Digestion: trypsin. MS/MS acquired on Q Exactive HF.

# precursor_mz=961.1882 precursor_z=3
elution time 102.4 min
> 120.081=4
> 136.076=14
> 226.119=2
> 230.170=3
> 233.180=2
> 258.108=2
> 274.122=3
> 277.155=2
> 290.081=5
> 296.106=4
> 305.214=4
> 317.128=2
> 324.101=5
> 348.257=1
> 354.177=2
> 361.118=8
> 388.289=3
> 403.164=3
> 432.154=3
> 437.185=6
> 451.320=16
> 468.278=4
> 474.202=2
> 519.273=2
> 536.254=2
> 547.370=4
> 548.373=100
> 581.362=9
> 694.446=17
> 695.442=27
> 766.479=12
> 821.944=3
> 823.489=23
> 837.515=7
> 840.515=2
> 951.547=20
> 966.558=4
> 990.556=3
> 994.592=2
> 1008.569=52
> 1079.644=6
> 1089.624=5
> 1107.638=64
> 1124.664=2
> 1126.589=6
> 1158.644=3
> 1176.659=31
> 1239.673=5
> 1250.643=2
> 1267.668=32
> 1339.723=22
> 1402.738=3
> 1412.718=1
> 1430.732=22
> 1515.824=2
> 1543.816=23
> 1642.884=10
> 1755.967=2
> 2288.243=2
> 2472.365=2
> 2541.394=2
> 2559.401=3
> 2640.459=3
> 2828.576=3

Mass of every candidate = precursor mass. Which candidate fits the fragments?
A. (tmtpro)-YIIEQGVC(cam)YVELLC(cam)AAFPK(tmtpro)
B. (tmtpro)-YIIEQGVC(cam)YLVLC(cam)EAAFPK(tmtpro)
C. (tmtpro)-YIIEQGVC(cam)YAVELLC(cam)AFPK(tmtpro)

(tmtpro)-YIIEQGVC(cam)YLVLC(cam)EAAFPK(tmtpro), option B. The number of matched b and y ions is 14 for A, 20 for B and 13 for C.

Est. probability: 99%
Fragment matches:
imm(F): 120.081
imm(Y): 136.076
internal EQ: 258.108
internal LC(cam): 274.122
internal YL: 277.155
internal C(cam)E: 290.081
internal C(cam)Y-CO: 296.106
cleaved tag: 305.214
internal GVC(cam): 317.128
internal C(cam)Y: 324.101
internal C(cam)EA: 361.118
internal LC(cam)E: 403.164
internal C(cam)EAA: 432.154
internal C(cam)YL: 437.185
y1: 451.320
b1: 468.278
internal LC(cam)EA: 474.202
internal VC(cam)YL: 536.254
y2: 548.373
b2: 581.362
b3: 694.446
y3: 695.442
y4: 766.479
b4: 823.489
y5: 837.515
b5: 951.547
y6: 966.558
b6-H2O: 990.556
b6: 1008.569
a7: 1079.644
b7-H2O: 1089.624
b7: 1107.638
y7: 1126.589
y8: 1239.673
b8-NH3: 1250.643
b8: 1267.668
a9: 1402.738
b9-H2O: 1412.718
b9: 1430.732
a10: 1515.824
b10: 1543.816
b11: 1642.884
b12: 1755.967